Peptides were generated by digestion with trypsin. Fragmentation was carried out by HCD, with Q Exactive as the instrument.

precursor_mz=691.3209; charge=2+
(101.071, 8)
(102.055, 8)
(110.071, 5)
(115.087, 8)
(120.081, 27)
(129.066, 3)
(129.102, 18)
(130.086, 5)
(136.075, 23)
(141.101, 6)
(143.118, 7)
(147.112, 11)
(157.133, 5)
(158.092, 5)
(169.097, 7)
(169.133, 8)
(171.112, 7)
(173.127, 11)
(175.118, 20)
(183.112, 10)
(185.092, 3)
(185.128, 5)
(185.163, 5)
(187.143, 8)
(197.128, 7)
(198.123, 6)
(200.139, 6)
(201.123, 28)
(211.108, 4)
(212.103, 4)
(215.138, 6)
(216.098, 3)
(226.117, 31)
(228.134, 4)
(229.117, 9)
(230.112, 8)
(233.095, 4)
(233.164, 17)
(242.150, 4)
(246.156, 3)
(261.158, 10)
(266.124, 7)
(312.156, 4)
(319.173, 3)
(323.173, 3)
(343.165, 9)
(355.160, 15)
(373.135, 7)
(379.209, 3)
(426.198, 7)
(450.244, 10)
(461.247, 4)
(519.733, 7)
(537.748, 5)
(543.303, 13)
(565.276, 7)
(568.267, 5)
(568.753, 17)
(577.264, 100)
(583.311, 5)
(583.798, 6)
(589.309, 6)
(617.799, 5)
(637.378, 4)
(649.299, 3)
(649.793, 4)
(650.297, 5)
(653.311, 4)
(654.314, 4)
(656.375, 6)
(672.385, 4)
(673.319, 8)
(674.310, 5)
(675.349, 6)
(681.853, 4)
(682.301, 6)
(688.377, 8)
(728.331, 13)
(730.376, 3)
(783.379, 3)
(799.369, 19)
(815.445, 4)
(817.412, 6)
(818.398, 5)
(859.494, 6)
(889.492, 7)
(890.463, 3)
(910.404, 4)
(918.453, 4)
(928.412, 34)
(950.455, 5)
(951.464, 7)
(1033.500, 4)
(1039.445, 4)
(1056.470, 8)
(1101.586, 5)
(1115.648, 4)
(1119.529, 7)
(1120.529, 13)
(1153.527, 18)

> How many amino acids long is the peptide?
Number of residues: 11.

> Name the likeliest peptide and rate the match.
1. EVPQEAYDQFR (secure, 99%)

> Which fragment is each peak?
175.118 [y1 +R], 450.244 [y3 +QF], 565.276 [y4 +D], 728.331 [y5 +Y], 799.369 [y6 +A], 928.412 [y7 +E], 1056.470 [y8 +Q], 1153.527 [y9 +P], 577.264 [y9(2+)], 229.117 [b2 +EV], 158.092 [y1-17], 910.404 [y7-18], 1039.445 [y8-17], 519.733 [y8-18(2+)], 568.753 [y9-17(2+)], 617.799 [y10-18(2+)], 211.108 [b2-18], 102.055 [a1], 201.123 [a2], 169.133 [internal-VP-28], 197.128 [internal-VP], 198.123 [internal-PQ-28], 226.117 [internal-PQ], 355.160 [internal-PQE], 426.198 [internal-PQEA], 101.071 [Q immonium], 120.081 [F immonium], 136.075 [Y immonium]

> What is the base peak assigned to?
The signal at m/z 577.264 is annotated y9(2+): the last 9 residues (PQEAYDQFR), charge 2+.

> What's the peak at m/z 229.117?
m/z 229.117 is assigned as b2, that is, the first 2 residues (EV), charge 1+.

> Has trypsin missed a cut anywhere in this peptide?
Zero missed sites.